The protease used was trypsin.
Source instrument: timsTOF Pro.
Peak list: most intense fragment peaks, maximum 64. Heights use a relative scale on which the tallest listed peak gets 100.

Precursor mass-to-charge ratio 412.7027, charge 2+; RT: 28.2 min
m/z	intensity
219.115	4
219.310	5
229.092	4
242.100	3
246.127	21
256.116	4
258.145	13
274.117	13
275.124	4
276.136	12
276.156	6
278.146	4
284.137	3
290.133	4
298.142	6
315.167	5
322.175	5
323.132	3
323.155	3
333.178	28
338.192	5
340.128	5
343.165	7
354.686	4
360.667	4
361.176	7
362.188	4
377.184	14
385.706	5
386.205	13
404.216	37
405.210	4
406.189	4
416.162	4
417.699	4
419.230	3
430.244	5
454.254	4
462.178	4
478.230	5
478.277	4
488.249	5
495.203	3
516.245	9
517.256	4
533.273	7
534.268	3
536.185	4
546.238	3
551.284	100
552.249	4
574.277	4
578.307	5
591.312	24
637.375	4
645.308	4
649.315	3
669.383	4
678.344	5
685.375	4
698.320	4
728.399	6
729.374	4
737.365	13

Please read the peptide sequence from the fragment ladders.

Precursor (2+) at m/z 412.7027: neutral mass 823.391 Da.

y series, reading in from the C-terminus, initial value water plus a proton (19.018):
y2 276.156: +257.138 = a gap (could be E + K, or R + T, in either order)
y3 333.178: +57.022 = G
y4 404.216: +71.038 = A
y5 551.284: +147.068 = F
y6 737.365: +186.081 = W
Step from the last y ion to MH+: 87.03 = S

Sequence with mass gaps: SWFAG[257.138 Da].

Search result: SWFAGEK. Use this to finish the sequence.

Gap 257.138 -> EK (257.138)
Calculated mass 823.386 Da; observed 823.391 Da.

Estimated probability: 99%
Fragment assignments:
551.28 → y5
404.22 → y4
333.18 → y3
246.13 → a2
386.21 → y4-H2O
274.12 → b2
737.37 → y6
258.15 → y2-H2O
276.14 → int. FAG
533.27 → y5-H2O
276.16 → y2
315.17 → y3-H2O
219.12 → int. FA